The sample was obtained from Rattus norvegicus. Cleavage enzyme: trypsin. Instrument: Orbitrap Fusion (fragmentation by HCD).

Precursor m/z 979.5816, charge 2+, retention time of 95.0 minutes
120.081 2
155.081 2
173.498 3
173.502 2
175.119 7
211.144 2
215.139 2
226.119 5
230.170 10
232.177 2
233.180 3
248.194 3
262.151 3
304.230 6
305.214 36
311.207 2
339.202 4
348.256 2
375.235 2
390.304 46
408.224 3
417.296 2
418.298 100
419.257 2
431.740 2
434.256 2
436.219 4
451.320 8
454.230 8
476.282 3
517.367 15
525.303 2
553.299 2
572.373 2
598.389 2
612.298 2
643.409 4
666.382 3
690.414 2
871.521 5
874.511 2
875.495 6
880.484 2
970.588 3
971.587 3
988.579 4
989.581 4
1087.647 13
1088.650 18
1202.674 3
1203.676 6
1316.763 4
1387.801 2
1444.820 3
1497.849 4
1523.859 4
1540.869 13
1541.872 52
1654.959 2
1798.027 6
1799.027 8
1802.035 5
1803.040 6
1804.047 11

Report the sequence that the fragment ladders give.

The neutral mass calculated from the precursor m/z 979.5816 and charge 2+ is 1957.149 Da.

Take water plus a proton (19.018) as the start and read the y series from the C-terminus:
y1 175.119: +156.101 = R
y2 262.151: +87.032 = S
y3 375.235: +113.084 = L/I
y4 476.282: +101.047 = T
y6 690.414: +214.132 = a gap consistent with L/I + T
y8 875.495: +185.081 = a gap consistent with A + N, or G + Q
y9 988.579: +113.084 = L/I
y10 1087.647: +99.068 = V
y11 1202.674: +115.027 = D
y 1540.869: +338.195 = a gap of unknown composition
The whole peptide (MH+) lies 417.29 above the last y ion, matching L/I with the terminal +304.21

The b series is read from the N-terminus and starts from a proton (1.007):
b1 418.298: +417.291 = L/I with the terminal +304.21
b3 572.373: +154.075 = a gap consistent with G + P
b4 643.409: +71.036 = A
b6 871.521: +228.112 = a gap consistent with D + L/I, or E + V, or M + P
b7 970.588: +99.067 = V

From b 643.409, y 1202.674 and the neutral mass: 113.08 = L/I

Together the steps give [+304.2071]-L<gap 154.075>ALDVL<gap 185.081><gap 214.132>TLSR, with each open stretch written as its mass. Read L as L or I.

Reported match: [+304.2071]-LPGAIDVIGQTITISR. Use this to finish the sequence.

The gap of 154.075 is PG, calculated 154.074.
The gap of 185.081 is GQ, calculated 185.080.
The gap of 214.132 is TI, calculated 214.132.
Peptide mass: 1957.153 Da (calculated).

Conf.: 0.99
Ion assignments: 418.30: b1, 390.30: a1, 305.21: cleaved tag, 1540.87: y15, 1087.65: y10, 454.23: int PGAID, 175.12: y1, 875.50: y8, 871.52: b6, 226.12: int PGA, 989.58: y9 M+1, 988.58: y9, 643.41: b4, 339.20: int PGAI, 1202.67: y11, 476.28: y4, 262.15: y2, 971.59: b7 M+1, 970.59: b7, 375.24: y3, 572.37: b3, 155.08: int PG, 553.30: int PGAIDV, 690.41: y6, 215.14: int TI